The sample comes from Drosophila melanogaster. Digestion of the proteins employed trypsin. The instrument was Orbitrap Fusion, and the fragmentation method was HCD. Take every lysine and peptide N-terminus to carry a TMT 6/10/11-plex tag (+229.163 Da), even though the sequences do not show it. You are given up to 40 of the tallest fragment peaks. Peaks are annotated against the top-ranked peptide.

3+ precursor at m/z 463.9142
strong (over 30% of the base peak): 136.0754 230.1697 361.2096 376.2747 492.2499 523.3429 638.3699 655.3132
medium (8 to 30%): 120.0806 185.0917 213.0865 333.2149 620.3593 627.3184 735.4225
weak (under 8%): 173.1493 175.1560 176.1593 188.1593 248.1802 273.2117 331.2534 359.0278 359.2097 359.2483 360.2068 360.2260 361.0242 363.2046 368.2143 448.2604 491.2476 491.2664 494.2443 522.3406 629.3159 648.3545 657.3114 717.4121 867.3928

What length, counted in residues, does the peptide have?
7 residues in total.

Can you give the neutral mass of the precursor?
In daltons, 1388.721, from (m/z − 1.00728) × 3.

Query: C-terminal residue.
Residue: lysine (K).

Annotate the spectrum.
y1 376.27
y2 523.34
y3 638.37
y4 735.42
y4^2 368.21
b1 361.21
b2 492.25
b3 655.31
b5 867.39
y1-17 359.25
y3-18 620.36
y4-18 717.41
y4-18^2 359.21
a1 333.21
a3 627.32
int(PD-28) 185.09
int(PD) 213.09
imm. F 120.08
imm. Y 136.08
cleaved tag 230.17

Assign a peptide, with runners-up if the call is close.
MMYPDFK
Probability correct: 0.99

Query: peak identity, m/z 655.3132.
That's b3 at m/z 655.3132, in other words the first 3 residues (MMY), charge 1+.

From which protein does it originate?
Myosin heavy chain, muscle (Mhc, P05661), residues 714 to 720; the same sequence is also encoded elsewhere (other genes: 2).